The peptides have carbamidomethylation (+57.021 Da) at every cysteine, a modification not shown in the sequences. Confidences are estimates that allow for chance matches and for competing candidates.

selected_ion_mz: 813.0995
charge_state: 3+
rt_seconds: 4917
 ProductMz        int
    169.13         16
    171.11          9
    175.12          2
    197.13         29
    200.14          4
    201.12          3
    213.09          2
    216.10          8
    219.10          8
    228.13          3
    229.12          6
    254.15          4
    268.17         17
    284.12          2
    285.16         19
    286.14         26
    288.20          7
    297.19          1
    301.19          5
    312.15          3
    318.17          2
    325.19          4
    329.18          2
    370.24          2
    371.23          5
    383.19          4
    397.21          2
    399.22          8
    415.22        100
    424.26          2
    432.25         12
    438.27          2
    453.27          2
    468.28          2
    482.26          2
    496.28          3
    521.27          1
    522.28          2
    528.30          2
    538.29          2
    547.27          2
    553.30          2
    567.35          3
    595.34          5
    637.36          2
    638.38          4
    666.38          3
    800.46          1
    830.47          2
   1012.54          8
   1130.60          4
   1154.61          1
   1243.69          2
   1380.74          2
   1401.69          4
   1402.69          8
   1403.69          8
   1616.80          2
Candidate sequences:
  AEPNRFLVVDAAAAPDAIAEQIR: 0.60
Observed mass: 2436.277 Da
Matched peaks: 175.12 [y1], 288.20 [y2], 800.46 [y7], 1012.54 [y9], 1154.61 [y11]
Another precursor seems to contribute: TGGIETVEASIHISNVALVDPSTK (3+), giving 216.10 [b3], 329.18 [b4], 432.25 [y4], 547.27 [y5], 1130.60 [y11], 1243.69 [y12], 1380.74 [y13]

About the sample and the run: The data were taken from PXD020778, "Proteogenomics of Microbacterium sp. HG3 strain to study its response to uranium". Source species: Microbacterium sp. Sample details: strain: HG3. Digest: trypsin. MS used: Q Exactive HF.